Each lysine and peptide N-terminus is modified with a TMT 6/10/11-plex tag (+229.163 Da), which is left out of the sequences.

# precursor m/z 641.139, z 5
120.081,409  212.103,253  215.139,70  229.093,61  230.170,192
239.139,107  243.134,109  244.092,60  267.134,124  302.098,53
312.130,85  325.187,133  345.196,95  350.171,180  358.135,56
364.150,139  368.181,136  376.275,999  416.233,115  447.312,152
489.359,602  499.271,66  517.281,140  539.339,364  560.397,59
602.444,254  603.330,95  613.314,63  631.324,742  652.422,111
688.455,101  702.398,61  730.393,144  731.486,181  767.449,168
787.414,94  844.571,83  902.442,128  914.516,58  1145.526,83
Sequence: DATNVGDEGGFAPNILENNEALELLK (confidence 0.99)
Intensity explained: 75%
Bonds covered: 13 of 25
Source protein: Beta-enolase (ENO3, F7C959)
Species: Equus caballus
Observed mass: 3200.659 Da
Explained peaks:
y1 376.28
y2 489.36
y3 602.44
y4 731.49
y5 844.57
b1 345.20
b2 416.23
b3 517.28
b4 631.32
b5 730.39
b6 787.41
b7 902.44
b10 1145.53
b3-18 499.27
b4-18 613.31
a4 603.33
a5 702.40
int PN 212.10
int LE-28 215.14
int NN 229.09
int LE 243.13
int EN 244.09
int GDE 302.10
int PNI 325.19
int ENN 358.14
immonium F 120.08
intact tag 230.17

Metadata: Organism(s): Equus caballus. Snap-frozen gluteus medius lysed in RIPA with protease inhibitors, FASP trypsin digestion, TMT11 labelling, fractionation, 125 min PepMap RSLC nanoLC, Q Exactive HF-X, top-20 HCD (120k MS1, 45k MS2). Recorded for this sample: strain: Thoroughbred; material: gluteus medius muscle; mixed groups: 5 RER-susceptible and 5 control horses in one TMT11 multiplex. The proteins had been digested by trypsin.